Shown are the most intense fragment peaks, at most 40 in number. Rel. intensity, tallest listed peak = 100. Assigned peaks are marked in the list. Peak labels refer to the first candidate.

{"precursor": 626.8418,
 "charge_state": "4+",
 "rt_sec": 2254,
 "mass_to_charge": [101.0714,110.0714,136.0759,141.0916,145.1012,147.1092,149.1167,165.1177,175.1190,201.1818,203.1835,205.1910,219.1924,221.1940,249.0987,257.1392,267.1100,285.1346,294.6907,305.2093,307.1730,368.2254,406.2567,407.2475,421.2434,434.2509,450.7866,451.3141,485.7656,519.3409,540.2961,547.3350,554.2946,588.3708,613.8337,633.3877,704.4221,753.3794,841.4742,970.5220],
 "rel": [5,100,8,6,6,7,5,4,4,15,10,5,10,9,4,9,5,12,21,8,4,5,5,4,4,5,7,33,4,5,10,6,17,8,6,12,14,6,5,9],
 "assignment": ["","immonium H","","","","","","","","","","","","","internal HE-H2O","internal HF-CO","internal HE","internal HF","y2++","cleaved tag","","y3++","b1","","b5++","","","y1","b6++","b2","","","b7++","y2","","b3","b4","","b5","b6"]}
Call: [iTRAQ8plex]-TLNAHEHFVTSLDFHK[iTRAQ8plex], probability 0.99
Modified residues: an iTRAQ 8-plex tag on the N-terminus and an iTRAQ 8-plex tag on K16
Monoisotopic mass: 2503.3433 Da
Precursor mass error: -2.1 ppm
Matched intensity: 66%
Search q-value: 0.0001
Protein match: Platelet-activating factor acetylhydrolase IB subunit alpha (PAFAH1B1, A0A452FXN5)
Residues: 375-390
Protein's organism: Capra hircus
Measured neutral mass: 2503.338 Da

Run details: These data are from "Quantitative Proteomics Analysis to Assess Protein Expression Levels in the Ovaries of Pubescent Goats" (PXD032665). Sample organism: Capra hircus. Sample conditions: strain: Anhui white goat; material: ovary; itraq mix: prepubertal and pubertal ovaries. The protease used was trypsin. For these measurements the instrument was Q Exactive HF.